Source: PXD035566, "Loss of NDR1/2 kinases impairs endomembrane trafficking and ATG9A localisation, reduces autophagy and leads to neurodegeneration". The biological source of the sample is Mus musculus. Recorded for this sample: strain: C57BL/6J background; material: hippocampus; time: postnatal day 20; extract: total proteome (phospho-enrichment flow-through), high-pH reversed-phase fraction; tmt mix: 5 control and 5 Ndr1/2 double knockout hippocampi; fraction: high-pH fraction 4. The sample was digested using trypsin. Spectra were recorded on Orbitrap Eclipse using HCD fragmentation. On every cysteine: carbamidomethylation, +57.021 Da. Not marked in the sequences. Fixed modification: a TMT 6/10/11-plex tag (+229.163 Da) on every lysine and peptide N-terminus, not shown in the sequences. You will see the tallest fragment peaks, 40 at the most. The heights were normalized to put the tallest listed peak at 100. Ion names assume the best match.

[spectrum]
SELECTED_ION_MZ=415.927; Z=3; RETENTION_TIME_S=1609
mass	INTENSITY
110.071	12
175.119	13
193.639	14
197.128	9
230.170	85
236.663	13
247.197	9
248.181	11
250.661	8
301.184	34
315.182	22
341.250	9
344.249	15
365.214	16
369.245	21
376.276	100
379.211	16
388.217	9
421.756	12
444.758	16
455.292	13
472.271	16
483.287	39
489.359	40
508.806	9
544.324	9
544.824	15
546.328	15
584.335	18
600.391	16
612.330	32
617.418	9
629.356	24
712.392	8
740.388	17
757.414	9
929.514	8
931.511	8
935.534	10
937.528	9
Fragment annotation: 376.276 (y1 +K); 489.359 (y2 +L); 617.418 (y4 +AG); 193.639 (b1++ +R); 629.356 (b3 +QD); 315.182 (b3++); 757.414 (b5 +AG); 379.211 (b5++); 600.391 (y4-NH3); 612.330 (b3-NH3); 740.388 (b5-NH3); 230.170 (cleaved tag)
Peptide candidates: {"RQDAGLK": "90%"}
Calculated mass: 1244.7607 Da
Backbone bonds with an ion: 4 of 6
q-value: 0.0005
From protein: Dapper homolog 2 (Dact2, Q7TN08)
Protein positions: 77-83
Protein's organism: Mus musculus
Observed mass: 1244.759 Da
Order not shown by the fragments: Q2-D3, A4-G5